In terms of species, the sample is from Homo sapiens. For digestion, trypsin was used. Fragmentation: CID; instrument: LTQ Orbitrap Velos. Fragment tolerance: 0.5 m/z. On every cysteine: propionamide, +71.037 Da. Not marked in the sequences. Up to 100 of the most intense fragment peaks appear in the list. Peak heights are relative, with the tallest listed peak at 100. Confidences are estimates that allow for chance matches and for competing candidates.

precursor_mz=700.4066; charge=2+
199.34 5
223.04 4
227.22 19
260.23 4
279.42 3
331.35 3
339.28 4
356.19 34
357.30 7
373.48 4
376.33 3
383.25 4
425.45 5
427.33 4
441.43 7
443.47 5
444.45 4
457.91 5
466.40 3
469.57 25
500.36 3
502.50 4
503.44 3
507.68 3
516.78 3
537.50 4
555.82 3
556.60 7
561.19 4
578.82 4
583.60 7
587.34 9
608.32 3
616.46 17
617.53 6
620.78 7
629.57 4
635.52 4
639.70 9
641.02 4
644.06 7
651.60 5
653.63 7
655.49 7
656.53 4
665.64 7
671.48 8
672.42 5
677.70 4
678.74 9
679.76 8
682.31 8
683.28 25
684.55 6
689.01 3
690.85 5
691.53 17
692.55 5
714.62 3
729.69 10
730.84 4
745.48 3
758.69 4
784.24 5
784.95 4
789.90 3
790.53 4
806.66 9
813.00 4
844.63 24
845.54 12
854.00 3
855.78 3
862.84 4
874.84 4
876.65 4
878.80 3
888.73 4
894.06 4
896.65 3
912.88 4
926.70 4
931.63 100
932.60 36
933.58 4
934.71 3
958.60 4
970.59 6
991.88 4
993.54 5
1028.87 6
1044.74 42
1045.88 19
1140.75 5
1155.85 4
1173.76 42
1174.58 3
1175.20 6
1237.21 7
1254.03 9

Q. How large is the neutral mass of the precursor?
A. By the relation M = (m/z − 1.00728) × 2, M is 1398.799 Da.

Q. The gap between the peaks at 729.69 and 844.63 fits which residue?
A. Taking the difference yields 114.94, in agreement with aspartate (D), residue mass 115.03.

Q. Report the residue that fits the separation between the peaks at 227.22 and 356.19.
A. The residue matching the gap of 128.97 is glutamate (E), residue mass 129.04.

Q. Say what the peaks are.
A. 260.23 = y2 +LK | 373.48 = y3 +L | 502.50 = y4 +E | 616.46 = y5 +N | 729.69 = y6 +L | 844.63 = y7 +D | 931.63 = y8 +S | 1044.74 = y9 +I | 1173.76 = y10 +E | 587.34 = y10(2+) | 227.22 = b2 +LL | 356.19 = b3 +E | 469.57 = b4 +I | 671.48 = b6 +SD | 1140.75 = b10 | 199.34 = a2 | 441.43 = a4 | 691.53 = prec-H2O(2+) | 357.30 = b3 isotope | 617.53 = y5 isotope | 730.84 = y6 isotope | 845.54 = y7 isotope | 932.60 = y8 isotope | 1045.88 = y9 isotope | 1174.58 = y10 isotope

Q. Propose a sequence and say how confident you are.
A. LLEISDLNELLK
Probability: 99%

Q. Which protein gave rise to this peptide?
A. Large ribosomal subunit protein bL12m (MRPL12, P52815), residues 76 to 87.